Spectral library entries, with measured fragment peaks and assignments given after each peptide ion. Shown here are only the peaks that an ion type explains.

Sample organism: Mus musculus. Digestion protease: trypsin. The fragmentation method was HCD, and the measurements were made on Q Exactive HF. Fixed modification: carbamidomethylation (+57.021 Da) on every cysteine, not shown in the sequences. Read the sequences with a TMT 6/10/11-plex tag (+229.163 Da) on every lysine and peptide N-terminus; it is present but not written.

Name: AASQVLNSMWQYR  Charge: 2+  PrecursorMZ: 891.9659
[136.0757, 9%] immonium Y;
[158.0924, 19%] y1-NH3;
[159.0763, 2%] internal-AS;
[159.0916, 45%] immonium W;
[175.1190, 41%] y1;
[200.1393, 2%] internal-QV-CO;
[202.0822, 6%] internal-NS;
[213.1596, 2%] internal-VL;
[216.0979, 8%] internal-SQ;
[228.1345, 8%] internal-QV;
[230.1703, 100%] intact tag;
[269.1242, 5%] internal-ASQ-H2O;
[273.2121, 38%] a1;
[287.1349, 6%] internal-ASQ;
[290.1318, 4%] internal-MW-CO;
[297.1554, 4%] internal-SQV-H2O;
[301.2069, 53%] b1;
[315.1451, 12%] internal-WQ;
[315.1663, 12%] internal-SQV;
[318.1270, 4%] internal-MW;
[321.1556, 9%] y2-NH3;
[333.1225, 6%] internal-NSM;
[338.1815, 9%] y2;
[344.2485, 12%] a2;
[372.2440, 25%] b2;
[386.2028, 3%] internal-ASQV;
[431.2811, 6%] a3;
[441.2651, 5%] b3-H2O;
[446.1849, 4%] internal-MWQ;
[449.2141, 5%] y3-NH3;
[459.2762, 24%] b3;
[466.2402, 6%] y3;
[478.2085, 2%] internal-WQY;
[519.2024, 3%] internal-NSMW;
[559.3401, 18%] a4;
[569.3246, 7%] b4-H2O;
[587.3349, 57%] b4;
[635.2927, 5%] y4-NH3;
[652.3197, 7%] y4;
[658.4089, 12%] a5;
[686.4039, 43%] b5;
[783.3601, 6%] y5;
[799.4872, 21%] b6;
[870.3922, 9%] y6;
[913.5307, 14%] b7;
[967.4078, 6%] y7-NH3;
[972.5651, 4%] a8;
[982.5522, 6%] b8-H2O;
[984.4359, 9%] y7;
[1000.5620, 14%] b8;
[1097.5190, 12%] y8;
[1103.6044, 2%] a9;
[1113.5902, 2%] b9-H2O;
[1131.6001, 3%] b9;
[1196.5858, 8%] y9;
[1307.6156, 2%] y10-NH3;
[1324.6439, 5%] y10;
[1411.6790, 11%] y11;
[1482.7172, 9%] y12
Assignment confidence: confident

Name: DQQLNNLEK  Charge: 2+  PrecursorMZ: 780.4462
[200.1395, 1%] internal-LN-CO;
[228.1343, 2%] internal-LN;
[229.0934, 3%] internal-NN;
[230.1703, 100%] intact tag;
[257.1243, 3%] internal-QQ;
[342.1765, 5%] internal-LNN;
[345.1967, 45%] b1;
[376.2752, 41%] y1;
[445.2603, 12%] a2;
[473.2557, 29%] b2;
[487.3072, 5%] y2-H2O;
[505.3183, 20%] y2;
[573.3194, 22%] a3;
[584.2884, 1%] b3-NH3;
[601.3142, 47%] b3;
[618.4028, 13%] y3;
[686.4029, 9%] a4;
[714.3980, 19%] b4;
[714.4301, 1%] y4-H2O;
[732.4461, 9%] y4;
[771.9288, 6%] precursor-NH3²⁺;
[800.4473, 2%] a5;
[811.4127, 1%] b5-NH3;
[828.4416, 15%] b5;
[846.4885, 13%] y5;
[914.4883, 6%] a6;
[925.4569, 3%] b6-NH3;
[942.4843, 19%] b6;
[959.5720, 10%] y6;
[1027.5721, 3%] a7;
[1055.5687, 8%] b7;
[1069.6243, 1%] y7-H2O;
[1070.6053, 3%] y7-NH3;
[1087.6288, 2%] y7;
[1156.6152, 2%] a8;
[1167.5835, 2%] b8-NH3;
[1184.6089, 5%] b8;
[1198.6613, 3%] y8-NH3;
[1215.6871, 1%] y8
Assignment confidence: confident